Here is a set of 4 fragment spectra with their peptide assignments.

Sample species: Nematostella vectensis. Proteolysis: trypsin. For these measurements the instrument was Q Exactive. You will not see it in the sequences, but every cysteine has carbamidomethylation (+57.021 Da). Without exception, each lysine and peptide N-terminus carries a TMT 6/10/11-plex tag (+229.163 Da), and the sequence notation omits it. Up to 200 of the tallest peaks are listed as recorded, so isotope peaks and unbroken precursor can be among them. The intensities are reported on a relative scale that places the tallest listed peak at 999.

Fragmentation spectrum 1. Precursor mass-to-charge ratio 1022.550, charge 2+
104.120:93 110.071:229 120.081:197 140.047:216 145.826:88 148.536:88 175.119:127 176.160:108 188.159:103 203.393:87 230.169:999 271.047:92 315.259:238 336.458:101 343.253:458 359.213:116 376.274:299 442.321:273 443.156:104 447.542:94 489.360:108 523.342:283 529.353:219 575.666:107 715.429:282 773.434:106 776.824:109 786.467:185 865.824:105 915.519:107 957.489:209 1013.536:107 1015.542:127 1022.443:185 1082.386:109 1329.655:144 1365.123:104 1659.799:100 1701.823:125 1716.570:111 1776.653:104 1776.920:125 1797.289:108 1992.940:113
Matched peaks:
120.081,imm. F
230.169,intact tag
315.259,a1
343.253,b1
376.274,y1
442.321,b2
523.342,y2
529.353,b3
715.429,b4
773.434,y4
786.467,b5
915.519,b6
1013.536,prec-H2O^2+
1015.542,y7
1329.655,y10
1701.823,y13
Likeliest peptide: IVSWAENGQGSYFK
Match confidence: near certain
Mods: only the fixed ones
Matched intensity: 55%
Measured neutral mass: 2043.085 Da
Order taken from the database: G8-G10, S11-Y12

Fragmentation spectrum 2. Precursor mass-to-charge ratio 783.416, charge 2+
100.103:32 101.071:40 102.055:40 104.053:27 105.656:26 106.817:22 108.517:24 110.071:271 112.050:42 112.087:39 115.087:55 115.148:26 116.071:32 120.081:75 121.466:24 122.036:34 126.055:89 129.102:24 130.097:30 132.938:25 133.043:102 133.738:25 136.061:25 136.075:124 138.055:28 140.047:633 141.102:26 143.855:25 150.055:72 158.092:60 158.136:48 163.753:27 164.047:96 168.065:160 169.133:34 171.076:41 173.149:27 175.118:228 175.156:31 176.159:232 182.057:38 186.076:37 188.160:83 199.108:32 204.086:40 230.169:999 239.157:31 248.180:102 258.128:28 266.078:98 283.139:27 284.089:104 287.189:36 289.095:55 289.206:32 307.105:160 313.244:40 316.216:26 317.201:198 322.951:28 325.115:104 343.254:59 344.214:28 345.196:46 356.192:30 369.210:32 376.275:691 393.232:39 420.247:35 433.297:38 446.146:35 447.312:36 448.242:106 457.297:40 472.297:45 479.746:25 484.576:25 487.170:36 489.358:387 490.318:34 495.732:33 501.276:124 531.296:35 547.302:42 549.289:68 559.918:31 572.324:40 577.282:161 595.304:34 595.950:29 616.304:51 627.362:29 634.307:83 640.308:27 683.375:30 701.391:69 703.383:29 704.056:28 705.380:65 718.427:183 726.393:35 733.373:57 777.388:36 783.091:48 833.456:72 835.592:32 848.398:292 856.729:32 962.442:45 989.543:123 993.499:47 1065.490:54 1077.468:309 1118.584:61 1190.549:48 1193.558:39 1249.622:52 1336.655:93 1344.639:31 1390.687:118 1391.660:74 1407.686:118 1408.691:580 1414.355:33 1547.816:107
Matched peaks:
102.055,imm. E
104.053,imm. M
230.169,intact tag
289.206,a1
317.201,b1
376.275,y1
420.247,a2
448.242,b2
489.358,y2
549.289,a3
577.282,b3
634.307,b4
705.380,a5
718.427,y4
733.373,b5
833.456,y5
848.398,b6
962.442,b7
989.543,y7
1077.468,b8
1118.584,y8
1190.549,b9
1249.622,y9
Likeliest peptide: SMEGVDNDLK
Match confidence: near certain
Mods: only the fixed ones
Matched intensity: 38%
Measured neutral mass: 1564.817 Da
Order taken from the database: none

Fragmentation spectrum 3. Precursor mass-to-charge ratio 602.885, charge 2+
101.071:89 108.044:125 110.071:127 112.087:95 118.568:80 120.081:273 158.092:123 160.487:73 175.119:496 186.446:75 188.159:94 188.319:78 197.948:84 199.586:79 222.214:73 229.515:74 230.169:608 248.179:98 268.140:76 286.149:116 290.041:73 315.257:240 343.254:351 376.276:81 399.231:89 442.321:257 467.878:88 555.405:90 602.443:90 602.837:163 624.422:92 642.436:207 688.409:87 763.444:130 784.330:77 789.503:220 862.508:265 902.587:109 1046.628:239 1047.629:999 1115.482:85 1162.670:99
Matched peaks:
101.071,imm. Q
112.087,imm. R-NH3
120.081,imm. F
158.092,y1-NH3
175.119,y1
230.169,intact tag
286.149,y2-NH3
315.257,a1
343.254,b1
399.231,y3-NH3
442.321,b2
555.405,b3
624.422,b4-H2O
642.436,b4
763.444,y6
789.503,b5
862.508,y7
902.587,b6
Likeliest peptide: LVLSFLQR
Match confidence: near certain
Mods: only the fixed ones
Matched intensity: 54%
Measured neutral mass: 1203.755 Da
Order taken from the database: none

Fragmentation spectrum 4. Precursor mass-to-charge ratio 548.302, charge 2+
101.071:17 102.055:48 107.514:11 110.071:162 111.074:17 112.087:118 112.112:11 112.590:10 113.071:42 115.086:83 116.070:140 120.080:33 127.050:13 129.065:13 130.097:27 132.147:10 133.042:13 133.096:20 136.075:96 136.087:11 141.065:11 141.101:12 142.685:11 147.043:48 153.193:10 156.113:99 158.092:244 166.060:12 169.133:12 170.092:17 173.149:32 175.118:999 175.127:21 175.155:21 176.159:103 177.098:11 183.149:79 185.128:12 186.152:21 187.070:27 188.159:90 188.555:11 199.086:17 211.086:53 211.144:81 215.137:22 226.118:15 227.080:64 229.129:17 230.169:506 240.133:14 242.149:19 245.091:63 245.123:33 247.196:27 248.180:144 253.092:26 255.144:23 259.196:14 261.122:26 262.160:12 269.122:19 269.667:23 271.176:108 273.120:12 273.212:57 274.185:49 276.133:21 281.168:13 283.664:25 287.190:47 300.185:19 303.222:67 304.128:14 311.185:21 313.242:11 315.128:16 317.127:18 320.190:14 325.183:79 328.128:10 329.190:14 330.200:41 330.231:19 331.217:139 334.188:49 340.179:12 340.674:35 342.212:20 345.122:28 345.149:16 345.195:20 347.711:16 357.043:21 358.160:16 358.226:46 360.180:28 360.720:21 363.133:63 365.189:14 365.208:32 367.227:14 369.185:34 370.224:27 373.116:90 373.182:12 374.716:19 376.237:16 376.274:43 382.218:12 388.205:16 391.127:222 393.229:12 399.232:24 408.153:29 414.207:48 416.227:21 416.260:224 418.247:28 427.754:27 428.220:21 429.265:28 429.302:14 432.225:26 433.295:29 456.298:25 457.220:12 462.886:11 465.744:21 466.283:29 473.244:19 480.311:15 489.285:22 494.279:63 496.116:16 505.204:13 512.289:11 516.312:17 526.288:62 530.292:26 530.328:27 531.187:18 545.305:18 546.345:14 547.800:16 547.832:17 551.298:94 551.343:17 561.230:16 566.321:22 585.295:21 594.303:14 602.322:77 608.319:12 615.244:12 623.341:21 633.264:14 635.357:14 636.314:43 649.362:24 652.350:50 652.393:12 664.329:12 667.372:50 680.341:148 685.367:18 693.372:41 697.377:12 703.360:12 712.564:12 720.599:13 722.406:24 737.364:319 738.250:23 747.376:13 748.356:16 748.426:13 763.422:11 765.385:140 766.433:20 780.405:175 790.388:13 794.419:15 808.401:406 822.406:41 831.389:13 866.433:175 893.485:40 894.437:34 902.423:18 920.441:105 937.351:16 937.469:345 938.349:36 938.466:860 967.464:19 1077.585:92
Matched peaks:
102.055,imm. E
112.087,imm. R-NH3
136.075,imm. Y
158.092,y1-NH3
175.118,y1
230.169,intact tag
242.149,internal GAL
271.176,y2-NH3
303.222,a1
315.128,internal GEGA
331.217,b1
342.212,y3-NH3
399.232,y4-NH3
416.260,y4
466.283,a2
494.279,b2
545.305,y5
551.298,b3
585.295,y6-NH3
602.322,y6
652.350,a4
680.341,b4
737.364,b5
747.376,y7-H2O
748.356,y7-NH3
765.385,y7
780.405,a6
790.388,b6-H2O
808.401,b6
Likeliest peptide: TYGEGALR
Match confidence: near certain
Mods: only the fixed ones
Matched intensity: 40%
Measured neutral mass: 1094.589 Da
Order taken from the database: none